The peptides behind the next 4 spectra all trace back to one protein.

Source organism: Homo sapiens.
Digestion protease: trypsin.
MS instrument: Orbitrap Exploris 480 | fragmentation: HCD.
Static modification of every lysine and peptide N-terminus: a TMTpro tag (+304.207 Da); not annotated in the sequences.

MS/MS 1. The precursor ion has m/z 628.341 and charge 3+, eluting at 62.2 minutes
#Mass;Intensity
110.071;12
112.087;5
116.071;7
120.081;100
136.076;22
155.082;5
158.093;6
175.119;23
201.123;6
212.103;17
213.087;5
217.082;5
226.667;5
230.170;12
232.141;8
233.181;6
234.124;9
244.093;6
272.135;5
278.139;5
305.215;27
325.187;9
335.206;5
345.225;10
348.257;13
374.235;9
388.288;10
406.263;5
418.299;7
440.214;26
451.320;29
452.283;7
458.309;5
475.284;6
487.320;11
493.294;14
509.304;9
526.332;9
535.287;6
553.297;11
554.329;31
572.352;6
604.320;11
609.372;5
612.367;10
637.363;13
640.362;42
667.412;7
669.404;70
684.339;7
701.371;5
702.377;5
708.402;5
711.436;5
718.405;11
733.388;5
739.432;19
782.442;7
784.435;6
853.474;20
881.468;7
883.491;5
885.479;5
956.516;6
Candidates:
1) TSFVNFTDICK, confident
Matched peaks:
120.081 Imm-F
640.362 b3
554.329 y2
451.320 y1
305.215 whole tag
853.474 b5
739.432 b4
493.294 b2
612.367 a3
782.442 y4
667.412 y3
475.284 b2-H2O
406.263 b1
883.491 y5
711.436 a4

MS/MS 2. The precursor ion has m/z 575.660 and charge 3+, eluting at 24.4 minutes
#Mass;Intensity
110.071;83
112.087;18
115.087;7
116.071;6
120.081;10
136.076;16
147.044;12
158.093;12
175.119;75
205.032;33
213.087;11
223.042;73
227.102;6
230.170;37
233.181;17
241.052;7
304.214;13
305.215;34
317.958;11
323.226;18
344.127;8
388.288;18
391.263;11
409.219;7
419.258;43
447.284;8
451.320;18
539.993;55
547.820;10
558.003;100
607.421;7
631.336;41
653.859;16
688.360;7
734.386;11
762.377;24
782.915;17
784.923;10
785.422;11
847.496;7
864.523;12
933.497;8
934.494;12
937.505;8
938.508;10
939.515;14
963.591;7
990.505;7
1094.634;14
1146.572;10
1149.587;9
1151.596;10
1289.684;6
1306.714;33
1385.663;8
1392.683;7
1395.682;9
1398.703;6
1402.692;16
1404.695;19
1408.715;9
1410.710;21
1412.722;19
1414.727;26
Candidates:
1) NPDMVAGEKR, confident
Matched peaks:
175.119 y1
419.258 b1
631.336 b3
305.215 whole tag
1306.714 y9
762.377 b4
112.087 Imm-R-NH3
653.859 y9 2+
1094.634 y7
304.214 y2 2+
864.523 y5
158.093 y1-NH3
734.386 a4
391.263 a1
547.820 y7 2+
344.127 int PDM
963.591 y6
607.421 y2
847.496 y5-NH3
1289.684 y9-NH3

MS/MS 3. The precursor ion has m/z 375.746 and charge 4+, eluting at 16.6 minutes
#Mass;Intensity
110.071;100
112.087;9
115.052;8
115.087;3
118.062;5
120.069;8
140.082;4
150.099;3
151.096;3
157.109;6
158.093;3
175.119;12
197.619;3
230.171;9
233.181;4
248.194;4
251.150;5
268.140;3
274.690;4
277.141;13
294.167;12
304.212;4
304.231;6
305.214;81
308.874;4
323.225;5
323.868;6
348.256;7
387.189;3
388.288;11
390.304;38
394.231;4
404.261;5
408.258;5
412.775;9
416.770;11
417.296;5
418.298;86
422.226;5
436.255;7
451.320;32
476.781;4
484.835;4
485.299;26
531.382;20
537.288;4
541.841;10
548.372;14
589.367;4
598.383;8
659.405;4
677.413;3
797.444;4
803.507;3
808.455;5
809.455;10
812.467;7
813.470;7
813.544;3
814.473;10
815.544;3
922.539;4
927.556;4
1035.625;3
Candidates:
1) LLHRQPK, confident
Matched peaks:
110.071 Imm-H
418.298 b1
305.214 whole tag
390.304 a1
451.320 y1
485.299 y5 2+
531.382 b2
548.372 y2
294.167 int HR
416.770 y4 2+
541.841 y6 2+
412.775 b4 2+
112.087 Imm-R-NH3
323.868 y5 3+
408.258 y4-NH3 2+
251.150 int LH
404.261 b4-NH3 2+
422.226 int HRQ
476.781 y5-NH3 2+
274.690 y2 2+
659.405 y3-NH3

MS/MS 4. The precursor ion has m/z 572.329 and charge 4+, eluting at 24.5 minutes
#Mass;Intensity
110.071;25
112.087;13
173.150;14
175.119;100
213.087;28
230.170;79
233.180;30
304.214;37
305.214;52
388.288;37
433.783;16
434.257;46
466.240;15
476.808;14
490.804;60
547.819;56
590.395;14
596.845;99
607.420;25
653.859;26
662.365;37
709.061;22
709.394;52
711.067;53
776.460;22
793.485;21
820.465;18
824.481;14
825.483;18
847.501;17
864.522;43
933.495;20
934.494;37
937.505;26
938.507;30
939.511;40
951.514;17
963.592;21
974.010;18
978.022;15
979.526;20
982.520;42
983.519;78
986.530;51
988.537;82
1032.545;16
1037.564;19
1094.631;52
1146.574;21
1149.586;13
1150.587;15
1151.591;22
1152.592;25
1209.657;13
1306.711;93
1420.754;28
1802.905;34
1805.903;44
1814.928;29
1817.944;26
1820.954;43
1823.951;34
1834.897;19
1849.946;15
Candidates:
1) EKNPDMVAGEKR, confident
Matched peaks:
175.119 y1
596.845 b5 2+
1306.711 y9
490.804 b3 2+
547.819 y7 2+
1094.631 y7
305.214 whole tag
434.257 b1
864.522 y5
304.214 y2 2+
662.365 b6 2+
1420.754 y10
653.859 y9 2+
607.420 y2
776.460 y4-NH3
793.485 y4
963.592 y6
847.501 y5-NH3
433.783 b2 2+
590.395 y2-NH3
1209.657 y8
112.087 Imm-R-NH3

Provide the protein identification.
Eukaryotic translation initiation factor 2 subunit 2 (EIF2S2, P20042).

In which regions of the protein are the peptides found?
EKNPDMVAGEKR (189-200), NPDMVAGEKR (191-200), TSFVNFTDICK (217-227), LLHRQPK (228-234).

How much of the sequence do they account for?
Of 333 residues, they cover 30 (9%).